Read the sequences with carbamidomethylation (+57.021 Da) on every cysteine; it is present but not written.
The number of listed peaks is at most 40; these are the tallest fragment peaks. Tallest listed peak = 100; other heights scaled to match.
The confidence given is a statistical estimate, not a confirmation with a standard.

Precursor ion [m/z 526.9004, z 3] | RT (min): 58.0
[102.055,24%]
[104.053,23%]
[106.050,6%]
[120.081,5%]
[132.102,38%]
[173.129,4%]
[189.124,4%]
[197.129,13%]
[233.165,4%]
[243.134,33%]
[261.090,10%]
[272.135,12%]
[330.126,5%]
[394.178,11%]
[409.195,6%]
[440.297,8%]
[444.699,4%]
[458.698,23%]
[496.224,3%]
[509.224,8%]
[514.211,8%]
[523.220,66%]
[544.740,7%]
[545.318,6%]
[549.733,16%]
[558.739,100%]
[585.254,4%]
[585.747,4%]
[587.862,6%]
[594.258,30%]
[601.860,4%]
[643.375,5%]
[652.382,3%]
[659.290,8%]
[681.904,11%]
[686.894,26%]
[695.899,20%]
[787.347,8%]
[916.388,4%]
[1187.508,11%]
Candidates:
- RDHSYQEEAAMEL | 0.99
Calculated monoisotopic mass: 1577.6780 Da
Matched intensity: 75%
Bonds covered: 10 of 12
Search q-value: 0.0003
Fragment matches: 102.06 Imm-E; 104.05 Imm-M; 132.10 y1; 243.13 y2-H2O; 261.09 ME internal; 272.14 b2; 394.18 b6(2+); 409.20 b3; 458.70 b7(2+); 496.22 b4; 514.21 b8-H2O(2+); 523.22 b8(2+); 549.73 b9-H2O(2+); 558.74 b9(2+); 585.25 b10-H2O(2+); 585.75 b10-NH3(2+); 594.26 b10(2+); 659.29 b5; 787.35 b6; 916.39 b7; 1187.51 b10

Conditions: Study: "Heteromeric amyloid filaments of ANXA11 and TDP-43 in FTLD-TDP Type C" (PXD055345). Derived from Homo sapiens. Sample conditions: material: prefrontal cortex, sarkosyl-insoluble filament extract; clinical group: FTLD-TDP type C; extract: sarkosyl-insoluble, chymotrypsin digest; fraction: 1. For digestion, chymotrypsin was used. Fragment spectra were generated by HCD and measured on Q Exactive Plus.